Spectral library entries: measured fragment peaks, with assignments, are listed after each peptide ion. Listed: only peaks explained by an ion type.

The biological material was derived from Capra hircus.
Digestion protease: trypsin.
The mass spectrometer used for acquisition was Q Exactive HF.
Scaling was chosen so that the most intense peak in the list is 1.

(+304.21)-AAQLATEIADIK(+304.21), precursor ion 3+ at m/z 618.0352
[102.055,0.28] <immonium E>
[231.098,0.09] <int(TE)>
[305.208,0.10] <tag ion>
[376.246,0.34] <b1>
[447.280,0.27] <b2>
[451.314,0.48] <y1>
[547.349,0.09] <a3>
[564.400,0.18] <y2>
[575.341,1.00] <b3>
[679.428,0.14] <y3>
[688.424,0.35] <b4>
[750.465,0.16] <y4>
[759.457,0.27] <b5>
[842.500,0.13] <b6-H2O>
[860.510,0.07] <b6>
[971.547,0.13] <b7-H2O>
[989.558,0.15] <b7>
Confidence: 99%

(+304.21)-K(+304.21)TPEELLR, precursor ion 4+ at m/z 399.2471
[158.093,0.58] <y1-NH3>
[175.119,0.43] <y1>
[271.176,0.14] <y2-NH3>
[288.205,0.16] <y2>
[369.257,1.00] <b1++>
[378.713,0.14] <y6++>
[401.286,0.16] <y3>
[410.775,0.16] <b2-H2O++>
[530.327,0.31] <y4>
[641.362,0.14] <y5-H2O>
[659.374,0.34] <y5>
[756.426,0.27] <y6>
Confidence: 99%

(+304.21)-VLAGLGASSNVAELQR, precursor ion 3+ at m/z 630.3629
[129.066,0.10] <int(AG)>
[171.114,0.11] <int(GL)>
[175.119,0.37] <y1>
[201.088,0.09] <int(AE)>
[202.083,0.09] <int(SN)>
[214.119,0.07] <int(NV)>
[228.135,0.08] <int(GLG)>
[242.151,0.10] <int(LQ)>
[286.151,0.10] <y2-NH3>
[303.176,0.13] <y2>
[376.284,0.16] <a1>
[404.277,0.90] <b1>
[416.263,0.27] <y3>
[517.359,0.45] <b2>
[545.304,0.17] <y4>
[588.398,0.23] <b3>
[616.339,0.63] <y5>
[645.422,1.00] <b4>
[715.414,0.16] <y6>
[758.503,0.11] <b5>
[815.523,0.26] <b6>
[829.451,0.12] <y7>
[886.560,0.08] <b7>
[916.489,0.12] <y8>
[1003.531,0.14] <y9>
[1131.591,0.11] <y11>
Confidence: 99%

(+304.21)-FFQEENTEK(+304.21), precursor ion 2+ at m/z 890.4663
[102.055,0.16] <immonium E>
[305.209,0.42] <tag ion>
[424.284,0.27] <a1>
[451.316,0.38] <y1>
[452.277,1.00] <b1>
[571.352,0.26] <a2>
[599.349,0.34] <b2>
[681.417,0.18] <y3>
[727.399,0.27] <b3>
[856.442,0.24] <b4>
[1099.550,0.21] <b6>
Confidence: 98%